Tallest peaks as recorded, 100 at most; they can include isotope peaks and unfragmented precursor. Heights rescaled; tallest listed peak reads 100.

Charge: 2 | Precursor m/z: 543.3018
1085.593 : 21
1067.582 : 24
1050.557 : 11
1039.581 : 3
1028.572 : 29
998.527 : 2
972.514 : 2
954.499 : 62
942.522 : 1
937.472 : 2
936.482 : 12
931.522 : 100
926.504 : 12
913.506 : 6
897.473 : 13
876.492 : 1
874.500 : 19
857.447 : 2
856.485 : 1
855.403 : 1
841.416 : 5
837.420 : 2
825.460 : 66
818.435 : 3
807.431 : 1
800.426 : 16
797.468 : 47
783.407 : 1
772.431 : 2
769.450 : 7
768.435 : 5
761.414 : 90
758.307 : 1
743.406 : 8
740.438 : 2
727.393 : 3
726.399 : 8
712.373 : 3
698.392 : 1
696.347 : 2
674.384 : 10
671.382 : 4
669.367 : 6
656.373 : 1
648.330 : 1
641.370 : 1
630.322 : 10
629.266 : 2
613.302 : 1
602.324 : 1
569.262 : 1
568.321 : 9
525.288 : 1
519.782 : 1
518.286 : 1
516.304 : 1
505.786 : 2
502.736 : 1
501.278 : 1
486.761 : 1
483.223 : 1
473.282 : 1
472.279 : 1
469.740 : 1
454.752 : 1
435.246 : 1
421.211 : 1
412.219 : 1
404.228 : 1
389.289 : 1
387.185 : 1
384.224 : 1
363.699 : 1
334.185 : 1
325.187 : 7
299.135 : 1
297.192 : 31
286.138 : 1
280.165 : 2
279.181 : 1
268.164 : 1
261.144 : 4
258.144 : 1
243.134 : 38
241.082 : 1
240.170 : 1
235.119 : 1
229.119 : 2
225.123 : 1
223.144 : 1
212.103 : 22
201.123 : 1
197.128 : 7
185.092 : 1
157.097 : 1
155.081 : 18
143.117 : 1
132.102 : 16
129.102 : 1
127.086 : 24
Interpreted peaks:
132.102,y1
261.144,y2
518.286,y5
674.384,y6
761.414,y7
874.500,y8
931.522,y9
1028.572,y10
155.081,b2
212.103,b3
325.187,b4
412.219,b5
568.321,b6
669.367,b7
363.699,b8 2+
825.460,b9
954.499,b10
243.134,y2-H2O
656.373,y6-H2O
743.406,y7-H2O
856.485,y8-H2O
913.506,y9-H2O
505.786,y10-H2O 2+
404.228,b9-H2O 2+
936.482,b10-H2O
937.472,b10-NH3
127.086,a2
297.192,a4
384.224,a5
641.370,a7
797.468,a9
926.504,a10
1085.593,precursor
129.102,internal-GV-CO
157.097,internal-GV
201.123,internal-LS
229.119,internal-VE
258.144,internal-GLS
268.164,internal-PGL
286.138,internal-GVE
387.185,internal-TGVE
Sequences that fit: {"GPGLSRTGVEL": "99%"}
Modifications: none
Formula: C46H80N14O16
Calculated monoisotopic mass: 1084.5877 Da
Explained intensity: 80%
Backbone bonds with an ion: 10 of 10
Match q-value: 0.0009
Protein's organism: Homo sapiens
Measured neutral mass: 1084.589 Da
Residues the ladder does not order: none

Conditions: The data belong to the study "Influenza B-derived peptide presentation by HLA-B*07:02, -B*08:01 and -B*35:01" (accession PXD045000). Taxon: Homo sapiens. The study identifies influenza B virus peptides presented by HLA-B*07:02, -B*08:01 and -B*35:01, using C1R B-lymphoblastoid cells transfected with each allele, infected with influenza B or left uninfected, and profiling HLA class I immunopeptidomes. This deposit holds the uninfected C1R.B*07:02 and C1R.B*35:01 samples, each split into 9 peptide fraction pools. Experimental condition: strain: C1R.B*07:02; material: B-lymphoblastoid cells; genotype: transfected with HLA-B*07:02; treatment: uninfected; extract: HLA class I peptides immunopurified with W6/32 antibody; fraction: pool 6. These are peptides measured without any protease digest. The spectra were recorded on Q Exactive.